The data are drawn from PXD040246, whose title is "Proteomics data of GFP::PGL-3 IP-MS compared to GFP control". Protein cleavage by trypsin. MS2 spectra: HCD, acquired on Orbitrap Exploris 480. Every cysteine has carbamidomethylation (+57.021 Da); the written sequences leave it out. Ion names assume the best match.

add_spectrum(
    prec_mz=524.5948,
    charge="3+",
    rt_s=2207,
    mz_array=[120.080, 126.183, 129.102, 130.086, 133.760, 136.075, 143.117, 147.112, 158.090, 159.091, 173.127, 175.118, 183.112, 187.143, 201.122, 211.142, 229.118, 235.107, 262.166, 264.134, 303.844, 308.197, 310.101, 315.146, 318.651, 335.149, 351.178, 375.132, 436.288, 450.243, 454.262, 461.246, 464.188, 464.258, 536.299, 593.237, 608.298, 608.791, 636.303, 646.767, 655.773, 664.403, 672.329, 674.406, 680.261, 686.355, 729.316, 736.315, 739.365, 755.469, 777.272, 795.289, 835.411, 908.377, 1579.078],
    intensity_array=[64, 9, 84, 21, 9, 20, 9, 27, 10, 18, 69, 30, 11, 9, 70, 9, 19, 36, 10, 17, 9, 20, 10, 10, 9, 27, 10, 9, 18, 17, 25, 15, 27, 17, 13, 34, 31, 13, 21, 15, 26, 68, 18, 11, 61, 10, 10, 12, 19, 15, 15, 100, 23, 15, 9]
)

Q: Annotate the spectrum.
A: 175.118 is y1 +R; 335.149 is y2 +C; 464.188 is y3 +E; 593.237 is y4 +E; 680.261 is y5 +S; 795.289 is y6 +D; 908.377 is y7 +L; 608.298 is y10²⁺ +PPL; 672.329 is y11²⁺ +K; 229.118 is b2 +DL; 454.262 is b4 +KP; 664.403 is b6 +PL; 158.090 is y1-NH3; 777.272 is y6-H2O; 201.122 is a2; 211.142 is internal-PL; 308.197 is internal-PPL; 436.288 is internal-LKPP

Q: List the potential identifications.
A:
1) DLKPPLLDSEECR (confident, 99%)

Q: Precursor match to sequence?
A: -2.2 ppm, based on a calculated m/z of 524.5960.

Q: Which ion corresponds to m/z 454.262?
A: m/z 454.262 is b4: the first 4 residues (DLKP), charge 1+.

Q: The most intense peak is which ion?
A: m/z 795.289 is due to y6, that is, the last 6 residues (DSEECR), charge 1+.